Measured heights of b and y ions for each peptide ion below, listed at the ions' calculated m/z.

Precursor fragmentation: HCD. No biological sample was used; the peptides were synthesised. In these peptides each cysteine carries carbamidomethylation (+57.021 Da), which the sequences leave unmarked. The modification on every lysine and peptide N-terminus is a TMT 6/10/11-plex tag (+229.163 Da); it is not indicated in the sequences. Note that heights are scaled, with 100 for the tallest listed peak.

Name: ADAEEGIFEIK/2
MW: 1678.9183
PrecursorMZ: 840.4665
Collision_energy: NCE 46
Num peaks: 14
301.207 25 b1+
376.276 33 y1+
416.234 100 b2+
487.271 25 b3+
489.360 14 y2+
616.314 36 b4+
618.402 5 y3+
745.357 26 b5+
765.471 5 y4+
802.378 49 b6+
915.462 12 b7+
935.576 1 y6+
1062.531 3 b8+
1191.573 2 b9+

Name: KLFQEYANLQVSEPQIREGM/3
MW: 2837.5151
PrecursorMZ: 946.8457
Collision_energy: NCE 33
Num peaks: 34
294.218 2 b1++
350.760 4 b2++
415.713 5 y7++
424.294 8 b3++
488.323 11 b4++
492.223 8 y4+
552.845 47 b5++
587.428 5 b1+
605.308 3 y5+
634.376 45 b6++
669.895 47 b7++
700.512 3 b2+
726.916 100 b8++
733.366 3 y6+
783.458 45 b9++
830.419 56 y7+
847.488 39 b10++
897.022 12 b11++
940.538 4 b12++
959.461 9 y8+
975.639 3 b4+
1005.059 4 b13++
1046.494 42 y9+
1104.682 6 b5+
1145.562 27 y10+
1267.745 5 b6+
1273.620 18 y11+
1338.782 5 b7+
1386.705 6 y12+
1452.825 4 b8+
1500.748 5 y13+
1565.909 2 b9+
1571.785 2 y14+
1734.848 1 y15+

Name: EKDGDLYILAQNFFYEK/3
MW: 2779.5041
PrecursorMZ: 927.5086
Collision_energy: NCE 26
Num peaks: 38
376.276 20 y1+
416.252 16 b3++
502.277 29 b5++
505.318 23 y2+
538.784 1 y6++
558.819 7 b6++
602.814 5 y7++
638.332 4 y8++
640.350 41 b7++
668.382 39 y3+
694.874 4 y9++
696.892 84 b8++
751.416 2 y10++
753.434 100 b9++
788.953 83 b10++
815.450 51 y4+
831.498 4 b3+
852.982 61 b11++
888.519 1 b4+
910.004 57 b12++
962.518 30 y5+
983.538 56 b13++
1003.546 2 b5+
1057.072 27 b14++
1076.561 37 y6+
1116.630 2 b6+
1138.604 13 b15++
1203.125 12 b16++
1204.620 24 y7+
1275.657 26 y8+
1279.693 6 b7+
1388.741 13 y9+
1392.777 9 b8+
1501.825 2 y10+
1505.862 6 b9+
1576.899 5 b10+
1704.957 1 b11+
1777.973 2 y12+

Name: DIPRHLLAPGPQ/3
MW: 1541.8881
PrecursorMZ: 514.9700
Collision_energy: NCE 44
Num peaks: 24
147.076 51 y1+
244.129 100 y2+
301.151 20 y3+
345.197 48 b1+
356.221 35 b4++
398.203 13 y4+
416.737 28 y8++
424.751 42 b5++
458.281 32 b2+
469.241 1 y5+
481.293 69 b6++
537.835 74 b7++
555.334 3 b3+
573.353 46 b8++
621.880 14 b9++
650.390 19 b10++
695.409 8 y7+
711.435 8 b4+
832.468 2 y8+
848.494 3 b5+
961.578 4 b6+
988.569 1 y9+
1074.662 2 b7+
1145.699 3 b8+